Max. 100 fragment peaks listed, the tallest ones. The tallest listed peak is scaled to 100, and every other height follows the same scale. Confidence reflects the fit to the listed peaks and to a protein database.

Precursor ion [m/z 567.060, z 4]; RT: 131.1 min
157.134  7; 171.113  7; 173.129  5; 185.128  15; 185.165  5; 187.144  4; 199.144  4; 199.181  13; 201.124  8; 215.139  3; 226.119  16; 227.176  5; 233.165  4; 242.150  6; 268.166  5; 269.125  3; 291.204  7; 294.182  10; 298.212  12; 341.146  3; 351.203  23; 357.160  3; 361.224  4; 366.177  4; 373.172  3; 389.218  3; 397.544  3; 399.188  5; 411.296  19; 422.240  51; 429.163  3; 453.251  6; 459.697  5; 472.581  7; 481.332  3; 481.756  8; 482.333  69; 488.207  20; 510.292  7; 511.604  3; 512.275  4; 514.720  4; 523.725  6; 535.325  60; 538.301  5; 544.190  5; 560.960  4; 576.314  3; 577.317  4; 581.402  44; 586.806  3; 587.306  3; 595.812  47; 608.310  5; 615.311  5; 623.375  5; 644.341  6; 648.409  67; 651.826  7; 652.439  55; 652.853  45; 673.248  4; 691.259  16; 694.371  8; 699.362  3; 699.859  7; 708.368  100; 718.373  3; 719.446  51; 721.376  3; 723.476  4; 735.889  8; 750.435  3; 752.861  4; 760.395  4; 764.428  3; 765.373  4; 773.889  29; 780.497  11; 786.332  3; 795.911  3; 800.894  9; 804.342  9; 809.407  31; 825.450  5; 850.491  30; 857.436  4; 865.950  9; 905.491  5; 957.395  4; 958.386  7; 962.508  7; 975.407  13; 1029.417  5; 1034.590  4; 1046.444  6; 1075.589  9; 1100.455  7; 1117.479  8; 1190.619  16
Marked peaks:
294.182 y2
351.203 y3
422.240 y4
535.325 y5
268.166 y5(2+)
648.409 y6
719.446 y7
850.491 y8
201.124 b2
373.172 b4
615.311 b6
825.450 b8
962.508 b9
481.756 b9(2+)
1075.589 b10
538.301 b10(2+)
1190.619 b11
595.812 b11(2+)
397.544 b11(3+)
644.341 b12(2+)
708.368 b13(2+)
472.581 b13(3+)
773.889 b14(2+)
809.407 b15(2+)
865.950 b16(2+)
586.806 b11-H2O(2+)
699.362 b13-H2O(2+)
699.859 b13-NH3(2+)
765.373 b14-NH3(2+)
800.894 b15-NH3(2+)
857.436 b16-NH3(2+)
173.129 a2
157.134 AL-CO internal
185.128 AL internal
199.181 LL-CO internal
226.119 PQ internal
227.176 LL internal
242.150 LAG internal
298.212 ALL internal
341.146 DPQ internal
357.160 PQM internal
366.177 HID internal
389.218 LAGF internal
576.314 PLHID internal
587.306 b11-H2O(2+) 13C
Putative peptide: LSGDKNPLHIDPQMALLAGFK
Certainty: high
Modified residues: none
Formula: C102H165N27O29S
Explained intensity: 58%
Bond coverage: 15 of 20
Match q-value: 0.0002
Order not shown by the fragments: L1-S2, G3-D4, K5-N6, P7-L8, F20-K21

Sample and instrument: Sample: Drosophila melanogaster. Sample details: strain: S2R+; material: cells; silac mix: Hakai knockdown (heavy) vs lacZ control knockdown (light), forward. Digestion enzyme: trypsin. Which instrument and fragmentation? Q Exactive Plus and HCD.